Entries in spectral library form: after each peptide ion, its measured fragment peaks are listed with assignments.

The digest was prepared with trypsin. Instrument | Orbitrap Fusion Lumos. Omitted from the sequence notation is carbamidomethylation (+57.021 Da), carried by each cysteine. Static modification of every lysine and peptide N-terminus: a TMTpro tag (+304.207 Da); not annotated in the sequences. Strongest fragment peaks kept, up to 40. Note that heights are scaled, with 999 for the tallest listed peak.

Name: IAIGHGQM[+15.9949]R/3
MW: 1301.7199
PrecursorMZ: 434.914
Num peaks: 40
110.071 444 H immonium
226.811 145
226.827 470
230.170 122
233.181 105
290.651 162
304.212 100
305.215 292 whole tag
385.304 101
388.288 175
390.304 120 a1
418.299 421 b1
443.236 509 y4-CH4SO
451.320 216
489.335 661 b2
507.234 147 y4
571.326 427
571.827 999
573.330 669
602.419 108 b3
608.464 125
637.315 290 y6-CH4SO
659.441 222 b4
708.483 296
709.474 119
713.495 123
714.495 134
821.435 131 y8-CH4SO
963.494 167
964.486 173
980.513 303
981.508 370
982.502 486
987.534 144
988.526 622
992.545 169
1008.506 156
1010.510 110
1011.501 162
1016.522 242
P(correct): 0.99

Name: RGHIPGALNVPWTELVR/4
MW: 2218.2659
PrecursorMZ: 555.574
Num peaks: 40
120.081 65
125.071 29
175.119 74 y1
226.118 28 PGA internal
226.826 52
252.161 32
256.144 72 PW-CO internal
284.139 67 PW internal
370.746 42
384.743 69 b4²⁺
387.271 56 y3
406.262 157
450.750 110 y7²⁺
453.244 66 PGALN internal
461.780 106 b6²⁺
483.302 224
487.298 145
497.299 539 b7²⁺
516.313 59 y4
539.843 122
553.841 378 b8²⁺
586.366 51
596.864 82
610.362 37
610.862 999 b9²⁺
616.398 64
617.358 270 y5
646.399 48
660.396 71 b10²⁺
700.409 67 b11-NH3²⁺
740.484 53 a4
751.453 25 b4-NH3
768.479 100 b4
803.439 224 y6
817.472 47
883.470 26 y7-NH3
900.492 495 y7
1059.580 28
1060.578 60
1063.583 39
P(correct): 0.99

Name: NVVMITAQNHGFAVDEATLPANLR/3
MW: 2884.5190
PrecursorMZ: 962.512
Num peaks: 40
110.071 410 H immonium
226.818 404
419.256 321 b1
472.781 260
518.325 460 b2
553.307 264 y5-NH3
570.334 898 y5
617.393 771 b3
683.418 226 y6
684.881 177
692.886 186
706.884 276 b10²⁺
726.882 189 b11-NH3²⁺
735.394 465 b11²⁺
748.433 951 b4
784.464 262 y7
794.930 262
805.915 202 y15²⁺
808.928 472 b12²⁺
844.446 220 b13²⁺
844.948 302 b13²⁺ isotope
855.502 388 y8
861.516 582 b5
951.494 225 b15²⁺
956.839 243 p-NH3³⁺
957.171 486 p-NH3³⁺ isotope
984.543 784 y9
1033.602 235 b7
1093.054 155 b18-H2O²⁺
1099.570 761 y10
1161.661 215 b8
1198.638 494 y11
1269.675 643 y12
1275.703 282 b9
1363.198 190
1366.205 190
1416.744 357 y13
1473.765 999 y14
1610.819 219 y15
1725.871 174
P(correct): 0.99

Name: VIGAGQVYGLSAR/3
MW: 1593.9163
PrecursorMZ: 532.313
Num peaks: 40
136.075 193 Y immonium
158.092 48 y1-NH3
175.119 111 y1
186.087 168 GQ internal
221.092 33 YG internal
226.822 159
229.129 48 y2-NH3
235.144 45
239.094 47
240.134 53
246.156 40 y2
257.125 38 AGQ internal
287.698 93
305.214 73 whole tag
316.161 81 y3-NH3
323.216 140
333.188 151 y3
351.235 54
351.726 92
360.241 31
376.288 151 a1
404.283 588 b1
406.750 38
418.299 36
446.272 90 y4
486.265 44 y5-NH3
503.293 727 y5
517.366 271 b2
574.388 790 b3
617.431 85 a4
645.425 445 b4
649.329 47 y6-NH3
666.356 999 y6
702.447 236 b5
719.473 91
765.424 338 y7
802.510 92 a6
830.505 422 b6
929.576 35 b7
950.507 38 y9
P(correct): 0.99